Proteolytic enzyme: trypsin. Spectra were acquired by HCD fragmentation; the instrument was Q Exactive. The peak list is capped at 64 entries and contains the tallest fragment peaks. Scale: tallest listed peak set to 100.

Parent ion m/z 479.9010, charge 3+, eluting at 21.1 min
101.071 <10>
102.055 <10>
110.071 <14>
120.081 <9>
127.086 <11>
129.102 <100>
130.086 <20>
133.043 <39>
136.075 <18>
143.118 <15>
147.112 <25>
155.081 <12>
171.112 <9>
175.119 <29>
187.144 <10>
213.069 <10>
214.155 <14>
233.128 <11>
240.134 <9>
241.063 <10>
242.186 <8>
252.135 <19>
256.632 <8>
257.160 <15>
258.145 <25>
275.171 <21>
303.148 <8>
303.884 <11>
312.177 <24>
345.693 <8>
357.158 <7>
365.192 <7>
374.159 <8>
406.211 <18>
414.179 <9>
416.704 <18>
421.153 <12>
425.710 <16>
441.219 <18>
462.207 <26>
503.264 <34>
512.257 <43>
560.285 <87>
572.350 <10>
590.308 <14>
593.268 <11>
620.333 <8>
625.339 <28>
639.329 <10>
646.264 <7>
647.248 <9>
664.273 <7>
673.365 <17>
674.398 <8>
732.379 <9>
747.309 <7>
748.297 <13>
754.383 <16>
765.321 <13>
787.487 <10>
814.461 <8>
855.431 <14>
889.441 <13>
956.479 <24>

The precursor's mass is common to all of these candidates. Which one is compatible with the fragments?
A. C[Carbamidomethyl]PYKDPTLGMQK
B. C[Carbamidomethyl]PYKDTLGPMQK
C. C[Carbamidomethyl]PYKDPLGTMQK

Best fit: B
Matched b and y ions per candidate: 7 for A, 12 for B and 7 for C.

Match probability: 0.99
Fragment assignments:
y1-H2O: 129.102
y5: 560.285
a1: 133.043
y4: 503.264
y1: 147.112
y2-NH3: 258.145
y2: 275.171
y1-NH3: 130.086
y4++: 252.135
y3: 406.211
immonium Y: 136.075
y6: 673.365
y2-H2O: 257.160
b6-NH3: 748.297
y8: 889.441
b6: 765.321
b3: 421.153
y11++: 639.329
immonium Q: 101.071
int. GPMQ: 414.179
b5-NH3: 647.248
b6-H2O++: 374.159
int. PMQ: 357.158
b5: 664.273
b6-H2O: 747.309
b5-H2O: 646.264